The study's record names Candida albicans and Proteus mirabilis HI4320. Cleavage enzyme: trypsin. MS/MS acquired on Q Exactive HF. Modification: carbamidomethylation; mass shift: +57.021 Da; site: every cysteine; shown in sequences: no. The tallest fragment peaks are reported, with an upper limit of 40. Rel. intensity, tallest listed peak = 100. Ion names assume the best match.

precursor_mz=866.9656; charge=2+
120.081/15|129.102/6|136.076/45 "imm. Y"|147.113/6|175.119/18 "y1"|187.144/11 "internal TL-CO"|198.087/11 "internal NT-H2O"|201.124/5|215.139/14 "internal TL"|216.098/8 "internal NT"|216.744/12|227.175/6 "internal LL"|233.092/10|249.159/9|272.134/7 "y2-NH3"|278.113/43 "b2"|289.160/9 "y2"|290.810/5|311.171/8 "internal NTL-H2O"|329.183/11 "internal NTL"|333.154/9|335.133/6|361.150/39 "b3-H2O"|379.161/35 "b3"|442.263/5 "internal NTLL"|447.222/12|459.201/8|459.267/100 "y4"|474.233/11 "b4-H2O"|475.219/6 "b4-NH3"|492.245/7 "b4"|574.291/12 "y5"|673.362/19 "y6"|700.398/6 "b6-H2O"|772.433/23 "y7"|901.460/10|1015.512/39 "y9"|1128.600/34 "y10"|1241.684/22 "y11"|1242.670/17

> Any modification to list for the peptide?
Negative.

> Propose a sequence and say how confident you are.
YNTLLLNEVVDGLNR - 0.99

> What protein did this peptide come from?
Outer membrane protein assembly factor BamC (nlpB, B4EY77, Proteus mirabilis), residues 198 to 212.